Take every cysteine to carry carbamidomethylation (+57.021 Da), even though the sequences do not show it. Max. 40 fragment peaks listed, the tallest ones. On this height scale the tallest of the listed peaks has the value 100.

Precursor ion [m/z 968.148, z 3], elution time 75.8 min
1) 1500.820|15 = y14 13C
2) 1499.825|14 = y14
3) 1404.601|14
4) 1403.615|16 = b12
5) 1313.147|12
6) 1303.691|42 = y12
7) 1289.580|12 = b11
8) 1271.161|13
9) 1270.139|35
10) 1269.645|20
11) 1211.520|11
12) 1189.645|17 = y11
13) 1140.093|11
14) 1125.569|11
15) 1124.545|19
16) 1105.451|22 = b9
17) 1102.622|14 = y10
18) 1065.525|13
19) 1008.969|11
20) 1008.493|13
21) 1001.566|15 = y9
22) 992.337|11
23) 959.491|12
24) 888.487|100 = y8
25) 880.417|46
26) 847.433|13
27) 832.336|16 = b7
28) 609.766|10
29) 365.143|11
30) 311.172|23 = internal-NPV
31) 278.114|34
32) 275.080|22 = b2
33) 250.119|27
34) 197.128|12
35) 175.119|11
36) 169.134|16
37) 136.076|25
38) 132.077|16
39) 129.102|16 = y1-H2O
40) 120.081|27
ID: NCPEAM[Oxidation]ICIIANPVNSTIPITAEVMK - 90%
PTMs: oxidation on M6 | Formula: C123H208N32O40S4 | Calculated mass: 2901.4108 Da | Share of listed intensity explained: 43% | Bond coverage: 10 of 25 | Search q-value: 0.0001

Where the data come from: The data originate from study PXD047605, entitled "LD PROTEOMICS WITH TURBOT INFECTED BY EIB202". Organism(s): Scophthalmus maximus. Recorded for this sample: material: liver lipid droplets; time: 48 hours post-injection; treatment: PBS injection (control). Proteins were subjected to digestion with trypsin. Instrument: Q Exactive HF (fragmentation by HCD).